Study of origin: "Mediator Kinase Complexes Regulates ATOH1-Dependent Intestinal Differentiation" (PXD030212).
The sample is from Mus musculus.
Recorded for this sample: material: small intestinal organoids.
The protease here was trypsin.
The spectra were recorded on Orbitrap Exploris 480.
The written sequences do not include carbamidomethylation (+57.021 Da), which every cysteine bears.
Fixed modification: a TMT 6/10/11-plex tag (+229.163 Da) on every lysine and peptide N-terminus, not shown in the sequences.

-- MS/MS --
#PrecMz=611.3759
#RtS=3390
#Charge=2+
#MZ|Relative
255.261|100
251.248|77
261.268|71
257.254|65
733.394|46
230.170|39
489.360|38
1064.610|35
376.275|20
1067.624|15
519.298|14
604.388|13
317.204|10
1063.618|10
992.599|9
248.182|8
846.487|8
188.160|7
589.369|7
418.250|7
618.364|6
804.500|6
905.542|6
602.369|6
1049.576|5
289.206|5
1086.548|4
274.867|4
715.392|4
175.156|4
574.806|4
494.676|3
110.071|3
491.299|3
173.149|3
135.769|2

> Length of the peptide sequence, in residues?
7 amino acid residues.

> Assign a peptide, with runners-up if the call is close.
STTVDLK
Estimated confidence: almost certain, 99%

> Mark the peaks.
whole tag at 230.170, a1 at 289.206, b1 at 317.204, y1 at 376.275, b2 at 418.250, y2 at 489.360, a3 at 491.299, b3 at 519.298, prec-H2O(2+) at 602.369, y3 at 604.388, b4 at 618.364, b5-H2O at 715.392, b5 at 733.394, y5 at 804.500, b6 at 846.487, y6 at 905.542

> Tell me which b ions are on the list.
b1, b2, b3, b4, b5 and b6.